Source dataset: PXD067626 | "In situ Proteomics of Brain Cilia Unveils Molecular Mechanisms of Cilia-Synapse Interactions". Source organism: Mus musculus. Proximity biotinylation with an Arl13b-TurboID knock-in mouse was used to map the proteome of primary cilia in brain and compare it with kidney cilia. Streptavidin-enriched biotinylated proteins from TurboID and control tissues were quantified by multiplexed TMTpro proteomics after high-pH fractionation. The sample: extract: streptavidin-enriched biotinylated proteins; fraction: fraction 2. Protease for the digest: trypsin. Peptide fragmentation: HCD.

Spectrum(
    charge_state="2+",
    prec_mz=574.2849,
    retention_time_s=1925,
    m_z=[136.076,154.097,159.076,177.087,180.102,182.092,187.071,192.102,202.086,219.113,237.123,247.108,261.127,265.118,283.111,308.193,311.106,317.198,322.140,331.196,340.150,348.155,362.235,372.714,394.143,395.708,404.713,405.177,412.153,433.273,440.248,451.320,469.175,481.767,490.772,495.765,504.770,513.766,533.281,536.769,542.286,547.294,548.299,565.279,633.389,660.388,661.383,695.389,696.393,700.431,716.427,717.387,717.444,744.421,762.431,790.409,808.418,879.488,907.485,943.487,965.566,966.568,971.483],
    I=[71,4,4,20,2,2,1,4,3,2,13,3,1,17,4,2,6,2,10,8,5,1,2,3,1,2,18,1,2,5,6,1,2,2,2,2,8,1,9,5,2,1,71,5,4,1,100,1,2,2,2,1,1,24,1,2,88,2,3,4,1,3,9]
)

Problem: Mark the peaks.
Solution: 177.09 y2, 340.15 y3, 362.24 b1, 433.27 b2, 548.30 b3, 661.38 b4, 808.42 b5, 971.48 b6, 159.08 y2-H2O, 322.14 y3-H2O, 469.18 y4-H2O, 744.42 b5-CH4SO, 790.41 b5-H2O, 907.49 b6-CH4SO, 633.39 a4, 943.49 a6, 542.29 prec-CH4SO(2+), 565.28 prec-H2O(2+), 187.07 int(AD), 237.12 int(YT-CO), 247.11 int(YT-H2O), 261.13 int(IM(ox)), 265.12 int(YT), 283.11 int(M(ox)Y-CO), 311.11 int(M(ox)Y), 394.14 int(M(ox)YT-H2O), 412.15 int(M(ox)YT), 136.08 immonium Y

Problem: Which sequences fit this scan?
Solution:
#1 (tmtpro)-GADIM(ox)YTG (0.99)

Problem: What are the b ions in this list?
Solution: b1, b2, b3, b4, b5 and b6.

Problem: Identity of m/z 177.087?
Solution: m/z 177.087 is assigned as y2, that is, the last 2 residues (TG), charge 1+.